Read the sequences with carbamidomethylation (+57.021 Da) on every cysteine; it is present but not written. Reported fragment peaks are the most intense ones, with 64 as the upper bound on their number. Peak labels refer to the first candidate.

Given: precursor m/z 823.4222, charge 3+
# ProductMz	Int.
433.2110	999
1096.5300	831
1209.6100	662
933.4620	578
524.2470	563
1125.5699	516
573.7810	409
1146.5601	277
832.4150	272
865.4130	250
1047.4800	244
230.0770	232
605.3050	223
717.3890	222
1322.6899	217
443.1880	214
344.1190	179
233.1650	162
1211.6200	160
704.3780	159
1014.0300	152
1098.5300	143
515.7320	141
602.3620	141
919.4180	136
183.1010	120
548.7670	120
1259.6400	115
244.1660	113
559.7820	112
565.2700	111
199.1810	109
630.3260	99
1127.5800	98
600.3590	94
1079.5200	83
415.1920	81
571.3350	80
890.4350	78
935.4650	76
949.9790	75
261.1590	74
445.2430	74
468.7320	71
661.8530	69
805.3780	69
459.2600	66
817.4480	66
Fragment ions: 244.1660 (y2 +PK), 602.3620 (y5 +TTR), 717.3890 (y6 +D), 832.4150 (y7 +D), 933.4620 (y8 +T), 1096.5300 (y9 +Y), 548.7670 (y9^2), 1209.6100 (y10 +L), 605.3050 (y10^2), 1322.6899 (y11 +I), 661.8530 (y11^2), 230.0770 (b2 +ND), 344.1190 (b3 +N), 443.1880 (b4 +V), 919.4180 (b8), 1047.4800 (b9 +Q), 524.2470 (b9^2), 1146.5601 (b10 +V), 573.7810 (b10^2), 1259.6400 (b11 +I), 630.3260 (b11^2), 515.7320 (b9-NH3^2), 565.2700 (b10-NH3^2), 415.1920 (a4)
Interpretation: NDNVKQGYQVILYTDDTTRPK
P(correct): 99%
PTMs: none
Theoretical neutral mass: 2467.2343 Da
Precursor mass error: +4.2 ppm
Cleavages seen: 13 of 20
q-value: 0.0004
Order not shown by the fragments: N1-D2, K5-Y8, T17-R19, P20-K21

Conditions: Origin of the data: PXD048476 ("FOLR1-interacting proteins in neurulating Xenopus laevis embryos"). The sample was taken from Xenopus laevis. The sample was digested using trypsin. Measurements were performed with Q Exactive as the instrument.